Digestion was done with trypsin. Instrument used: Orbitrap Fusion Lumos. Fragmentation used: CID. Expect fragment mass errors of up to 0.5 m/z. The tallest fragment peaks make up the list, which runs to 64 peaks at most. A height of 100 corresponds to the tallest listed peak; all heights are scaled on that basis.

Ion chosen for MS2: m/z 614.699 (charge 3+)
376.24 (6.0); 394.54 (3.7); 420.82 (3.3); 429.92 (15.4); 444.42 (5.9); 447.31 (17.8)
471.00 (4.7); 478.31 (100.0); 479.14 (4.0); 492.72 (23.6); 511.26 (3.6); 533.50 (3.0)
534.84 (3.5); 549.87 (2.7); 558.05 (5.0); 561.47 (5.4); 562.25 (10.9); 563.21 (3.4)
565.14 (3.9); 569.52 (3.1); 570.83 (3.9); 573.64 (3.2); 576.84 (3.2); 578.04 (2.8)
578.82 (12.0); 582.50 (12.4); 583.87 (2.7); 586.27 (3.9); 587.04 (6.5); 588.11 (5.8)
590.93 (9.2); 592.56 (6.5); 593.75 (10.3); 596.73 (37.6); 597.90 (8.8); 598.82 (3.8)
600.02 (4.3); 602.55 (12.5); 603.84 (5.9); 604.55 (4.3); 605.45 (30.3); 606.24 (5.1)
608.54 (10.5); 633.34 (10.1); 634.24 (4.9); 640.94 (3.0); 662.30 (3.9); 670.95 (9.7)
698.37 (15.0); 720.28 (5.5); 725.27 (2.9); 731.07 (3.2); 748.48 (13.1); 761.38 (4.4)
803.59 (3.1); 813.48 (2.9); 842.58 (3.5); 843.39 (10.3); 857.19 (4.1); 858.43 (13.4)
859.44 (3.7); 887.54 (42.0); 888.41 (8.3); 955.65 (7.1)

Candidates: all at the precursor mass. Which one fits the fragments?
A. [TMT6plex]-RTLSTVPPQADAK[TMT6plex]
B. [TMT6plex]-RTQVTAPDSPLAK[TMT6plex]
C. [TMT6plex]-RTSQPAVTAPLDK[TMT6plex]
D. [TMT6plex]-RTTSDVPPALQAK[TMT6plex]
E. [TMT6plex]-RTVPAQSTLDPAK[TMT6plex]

A.

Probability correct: 99%
Fragment matches:
- 376.24: y1
- 429.92: y6++
- 447.31: y2
- 478.31: y7++
- 492.72: b7++
- 562.25: y3
- 563.21: y3 isotope
- 578.82: y9++
- 605.45: b9++
- 633.34: y4
- 634.24: y4 isotope
- 640.94: b10++
- 698.37: b11++
- 761.38: y5
- 858.43: y6
- 859.44: y6 isotope
- 887.54: b6
- 888.41: b6 isotope